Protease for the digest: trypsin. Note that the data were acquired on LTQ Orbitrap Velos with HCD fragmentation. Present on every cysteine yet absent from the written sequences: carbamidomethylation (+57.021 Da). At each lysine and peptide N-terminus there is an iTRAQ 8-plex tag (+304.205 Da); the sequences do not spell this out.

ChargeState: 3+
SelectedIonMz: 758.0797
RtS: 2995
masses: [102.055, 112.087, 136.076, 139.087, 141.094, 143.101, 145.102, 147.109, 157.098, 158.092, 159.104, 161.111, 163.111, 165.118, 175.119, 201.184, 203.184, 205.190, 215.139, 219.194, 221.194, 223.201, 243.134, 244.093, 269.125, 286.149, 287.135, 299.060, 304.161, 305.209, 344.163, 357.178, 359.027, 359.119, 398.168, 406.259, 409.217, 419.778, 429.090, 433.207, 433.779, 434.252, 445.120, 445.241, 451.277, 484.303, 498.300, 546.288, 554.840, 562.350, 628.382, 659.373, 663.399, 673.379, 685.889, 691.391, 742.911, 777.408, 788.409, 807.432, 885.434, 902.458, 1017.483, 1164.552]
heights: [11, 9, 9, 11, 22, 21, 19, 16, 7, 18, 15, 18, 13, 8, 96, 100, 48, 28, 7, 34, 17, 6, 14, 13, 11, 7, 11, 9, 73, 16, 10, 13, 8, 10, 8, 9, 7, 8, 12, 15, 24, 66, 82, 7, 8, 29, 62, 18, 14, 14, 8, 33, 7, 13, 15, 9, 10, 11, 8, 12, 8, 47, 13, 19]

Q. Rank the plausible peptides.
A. EKEIFDNELLEER
Certainty: 99%

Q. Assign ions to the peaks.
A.
  175.119 y1
  304.161 y2
  434.252 b1
  498.300 b3++
  902.458 y7
  659.373 y5
  433.779 b2++
  1164.552 y9
  546.288 y4
  158.092 y1-NH3
  305.209 intact tag
  433.207 y3
  685.889 b6++
  243.134 int EI
  554.840 b4++
  562.350 int KE
  244.093 int NE
  1017.483 y8
  357.178 int NEL
  807.432 b8++
  102.055 immonium E
  287.135 y2-NH3
  359.119 int DNE
  742.911 b7++
  112.087 immonium R-NH3
  406.259 a1
  788.409 y6
  628.382 b5++
  885.434 y7-NH3
  215.139 int EI-CO
  286.149 y2-H2O

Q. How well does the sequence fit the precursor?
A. Referenced to the computed m/z of 758.0809, the error is -1.6 ppm.

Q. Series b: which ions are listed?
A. b1, b2, b3, b4, b5, b6, b7 and b8.